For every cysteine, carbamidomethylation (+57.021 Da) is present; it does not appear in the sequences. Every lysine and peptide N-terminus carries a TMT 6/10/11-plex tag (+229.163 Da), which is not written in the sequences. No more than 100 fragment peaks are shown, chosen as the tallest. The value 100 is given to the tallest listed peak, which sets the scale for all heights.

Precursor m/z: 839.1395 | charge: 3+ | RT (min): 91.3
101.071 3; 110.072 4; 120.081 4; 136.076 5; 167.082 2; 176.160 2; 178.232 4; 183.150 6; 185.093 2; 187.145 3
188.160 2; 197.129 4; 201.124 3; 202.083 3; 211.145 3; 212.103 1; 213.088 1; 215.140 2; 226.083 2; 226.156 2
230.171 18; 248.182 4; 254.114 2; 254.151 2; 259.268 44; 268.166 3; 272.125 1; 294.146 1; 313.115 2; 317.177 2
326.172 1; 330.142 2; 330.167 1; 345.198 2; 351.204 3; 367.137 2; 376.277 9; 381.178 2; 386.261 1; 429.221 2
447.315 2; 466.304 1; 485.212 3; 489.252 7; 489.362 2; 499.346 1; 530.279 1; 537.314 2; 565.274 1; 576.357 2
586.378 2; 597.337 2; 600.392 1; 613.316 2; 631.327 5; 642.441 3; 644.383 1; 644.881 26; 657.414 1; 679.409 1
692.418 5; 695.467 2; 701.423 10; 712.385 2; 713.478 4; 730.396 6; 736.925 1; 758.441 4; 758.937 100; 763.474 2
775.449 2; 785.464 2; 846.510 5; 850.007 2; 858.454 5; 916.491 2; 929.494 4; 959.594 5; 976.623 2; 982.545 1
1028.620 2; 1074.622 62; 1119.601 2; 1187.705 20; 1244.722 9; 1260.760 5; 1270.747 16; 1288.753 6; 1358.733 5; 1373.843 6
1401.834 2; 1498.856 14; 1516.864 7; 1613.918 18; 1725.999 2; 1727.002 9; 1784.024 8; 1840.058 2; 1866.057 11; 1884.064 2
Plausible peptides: {"SGDKIDITIDPIGTLSNQIG": "99%"}
Chemical formula: C104[13C]8H189N25[15N]2O37 | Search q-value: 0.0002 | From protein: Oxaloacetate tautomerase YisK (yisK, O06724) | Stretches of unproven order: S1-D3, T14-G20
Interpreted peaks: 101.07 [Imm-Q] | 183.15 [int. PI-CO] | 185.09 [int. DP-CO] | 187.15 [int. IT-CO] | 197.13 [int. IT-H2O] | 201.12 [int. LS] | 202.08 [int. SN] | 211.15 [int. PI] | 213.09 [int. DP] | 215.14 [int. IT] | 230.17 [tag ion] | 268.17 [int. PIG] | 326.17 [int. IDP] | 330.14 [int. SNQ] | 330.17 [int. DIT] | 489.25 [b3] | 586.38 [int. DKI] | 644.88 [b8^2] | 692.42 [b9-H2O^2] | 701.42 [b9^2] | 758.94 [b10^2] | 846.51 [b4] | 959.59 [b5] | 1074.62 [b6] | 1187.71 [b7] | 1260.76 [a8] | 1270.75 [b8-H2O] | 1288.75 [b8] | 1373.84 [a9] | 1401.83 [b9] | 1498.86 [b10-H2O] | 1516.86 [b10] | 1613.92 [b11] | 1727.00 [b12] | 1784.02 [b13]

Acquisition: This one is from Bacillus subtilis PY79. Experimental condition: strain: PY79; material: mature spores; extract: high pH reversed-phase peptide fraction; fraction: 4. The peptides result from digestion with trypsin. The peptides were measured on Orbitrap Fusion.